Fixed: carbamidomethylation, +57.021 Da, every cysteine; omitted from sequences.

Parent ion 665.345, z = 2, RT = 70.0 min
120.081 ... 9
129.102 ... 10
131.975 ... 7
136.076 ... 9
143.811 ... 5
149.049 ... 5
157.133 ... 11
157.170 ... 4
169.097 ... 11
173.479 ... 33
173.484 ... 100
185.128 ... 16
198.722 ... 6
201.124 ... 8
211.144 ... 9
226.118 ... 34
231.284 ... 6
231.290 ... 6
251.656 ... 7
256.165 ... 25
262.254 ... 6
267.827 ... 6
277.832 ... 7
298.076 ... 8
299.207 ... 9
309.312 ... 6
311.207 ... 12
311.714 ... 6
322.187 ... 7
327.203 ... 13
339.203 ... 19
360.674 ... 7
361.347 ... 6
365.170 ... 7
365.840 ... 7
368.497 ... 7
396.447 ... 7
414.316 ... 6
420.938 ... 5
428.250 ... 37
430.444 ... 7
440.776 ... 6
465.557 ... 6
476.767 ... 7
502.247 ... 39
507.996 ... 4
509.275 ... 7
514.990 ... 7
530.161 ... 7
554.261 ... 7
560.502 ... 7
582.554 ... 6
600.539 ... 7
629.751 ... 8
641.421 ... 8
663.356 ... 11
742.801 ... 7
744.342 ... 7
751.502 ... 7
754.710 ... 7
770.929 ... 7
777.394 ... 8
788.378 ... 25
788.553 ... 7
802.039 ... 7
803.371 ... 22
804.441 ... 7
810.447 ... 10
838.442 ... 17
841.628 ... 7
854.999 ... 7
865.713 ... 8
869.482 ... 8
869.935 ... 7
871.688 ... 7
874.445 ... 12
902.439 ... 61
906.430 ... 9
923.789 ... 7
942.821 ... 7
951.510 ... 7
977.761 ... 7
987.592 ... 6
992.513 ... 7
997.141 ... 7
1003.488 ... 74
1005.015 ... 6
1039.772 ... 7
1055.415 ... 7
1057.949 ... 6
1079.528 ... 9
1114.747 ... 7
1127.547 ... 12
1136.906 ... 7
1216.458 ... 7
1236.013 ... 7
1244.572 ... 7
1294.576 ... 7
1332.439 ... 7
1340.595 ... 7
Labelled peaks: 777.394 y6 | 906.430 y7 | 1003.488 y8 | 502.247 y8^2 | 185.128 b2 | 256.165 b3 | 327.203 b4 | 1127.547 y10-H2O | 157.133 a2 | 299.207 a4
Interpretation: LAAAPESLELCR (prob. 90%)
Modifications: only the fixed ones
Elemental formula: C56H96N16O19S
Share of listed intensity explained: 19%
Backbone bonds with an ion: 5 of 11
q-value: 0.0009

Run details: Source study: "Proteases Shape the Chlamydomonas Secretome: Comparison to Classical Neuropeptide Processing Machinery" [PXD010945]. The biological source of the sample is Chlamydomonas reinhardtii. Experimental condition: material: soluble secretome of mating gametes; extract: SDS-PAGE gel slice, tryptic digest. The enzyme used for digestion was trypsin. Note that the data were acquired on Orbitrap Fusion with HCD fragmentation.